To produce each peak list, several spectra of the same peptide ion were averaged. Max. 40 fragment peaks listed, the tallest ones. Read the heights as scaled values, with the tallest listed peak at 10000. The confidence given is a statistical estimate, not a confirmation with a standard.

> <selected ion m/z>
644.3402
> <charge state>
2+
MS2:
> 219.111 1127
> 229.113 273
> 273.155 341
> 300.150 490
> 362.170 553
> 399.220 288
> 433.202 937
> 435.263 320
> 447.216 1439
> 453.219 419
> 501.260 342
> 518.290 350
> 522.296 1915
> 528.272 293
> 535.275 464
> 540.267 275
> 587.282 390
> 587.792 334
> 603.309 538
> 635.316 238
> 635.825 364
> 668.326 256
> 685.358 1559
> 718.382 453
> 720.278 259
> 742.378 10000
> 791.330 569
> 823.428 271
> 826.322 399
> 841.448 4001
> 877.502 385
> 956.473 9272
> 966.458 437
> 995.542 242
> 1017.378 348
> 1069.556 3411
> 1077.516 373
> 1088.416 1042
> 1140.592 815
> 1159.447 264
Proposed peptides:
* FAIDVGYSFLR (prob. 99%)
Calculated mass: 1286.6659 Da; Residues whose order the peaks leave open: F9-R11
Marked peaks:
- 435.263: y3
- 522.296: y4
- 685.358: y5
- 742.378: y6
- 841.448: y7
- 956.473: y8
- 1069.556: y9
- 535.275: y9(2+)
- 1140.592: y10
- 219.111: b2
- 447.216: b4
- 603.309: b6
- 668.326: y5-17
- 823.428: y7-18
- 528.272: b5-18
- 635.825: prec-17(2+)
- 229.113: internal ID
- 300.150: internal AID
- 399.220: internal AIDV

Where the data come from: Taxonomy: Zea mays. Fragmentation used: CID.